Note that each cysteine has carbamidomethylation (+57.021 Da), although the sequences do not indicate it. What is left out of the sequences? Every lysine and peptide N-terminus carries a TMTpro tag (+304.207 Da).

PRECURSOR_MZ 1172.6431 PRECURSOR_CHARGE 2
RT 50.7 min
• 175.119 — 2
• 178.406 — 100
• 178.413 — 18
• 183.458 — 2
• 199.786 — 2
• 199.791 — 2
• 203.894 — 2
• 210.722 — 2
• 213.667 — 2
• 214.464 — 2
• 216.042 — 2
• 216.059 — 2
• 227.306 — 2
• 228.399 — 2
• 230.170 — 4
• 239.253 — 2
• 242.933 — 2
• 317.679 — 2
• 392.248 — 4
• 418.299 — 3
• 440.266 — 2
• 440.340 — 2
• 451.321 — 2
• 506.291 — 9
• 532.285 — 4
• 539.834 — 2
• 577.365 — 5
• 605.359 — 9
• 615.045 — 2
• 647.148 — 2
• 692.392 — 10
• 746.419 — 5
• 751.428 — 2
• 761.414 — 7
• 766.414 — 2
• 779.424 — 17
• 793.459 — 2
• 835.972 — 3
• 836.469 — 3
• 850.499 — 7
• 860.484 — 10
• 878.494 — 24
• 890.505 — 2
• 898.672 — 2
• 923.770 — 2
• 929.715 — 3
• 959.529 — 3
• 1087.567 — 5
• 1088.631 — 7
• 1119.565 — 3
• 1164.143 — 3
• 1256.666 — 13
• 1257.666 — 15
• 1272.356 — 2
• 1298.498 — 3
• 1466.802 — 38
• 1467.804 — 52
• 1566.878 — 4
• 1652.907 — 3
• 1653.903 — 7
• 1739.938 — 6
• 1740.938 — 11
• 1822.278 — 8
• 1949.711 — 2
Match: SNVSSVPLPAENVTITAGQR
Reliability: 99%
Calculated mass: 2343.2719 Da; Precursor mass error: -0.1 ppm; Bonds covered: 11 of 19; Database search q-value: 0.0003; Protein: Ubiquitin-associated protein 2-like (UBAP2L, Q14157); Position in protein: 262-281; Species: Homo sapiens; Neutral mass: 2343.272 Da; Order not shown by the fragments: P7-L8, P9-E11, N12-V13, T14-I15, T16-Q19
What each peak is: 175.119 [y1], 392.248 [b1], 506.291 [b2], 532.285 [y5], 577.365 [a3], 605.359 [b3], 692.392 [b4], 746.419 [y7], 751.428 [a5], 761.414 [b5-H2O], 779.424 [b5], 850.499 [a6], 860.484 [b6-H2O], 878.494 [b6], 959.529 [y9], 1088.631 [b8], 1164.143 [precursor-NH3^2], 1256.666 [y12], 1257.666 [y12 isotope], 1466.802 [y14], 1467.804 [y14 isotope], 1652.907 [y16], 1739.938 [y17], 1740.938 [y17 isotope]

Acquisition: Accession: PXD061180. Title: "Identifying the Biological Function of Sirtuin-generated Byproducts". The sample originates from Homo sapiens. Sample conditions: strain: HCT116; material: cell lysate; extract: soluble fraction after 48-58 °C heat gradient; multiplexed treatments: water control, O-acetyl-ADP-ribose, ADP-ribose, nicotinamide, NAD, AMP (1 mM each). The proteins had been digested by trypsin. Tandem mass spectra were obtained on Orbitrap Fusion Lumos by means of HCD fragmentation.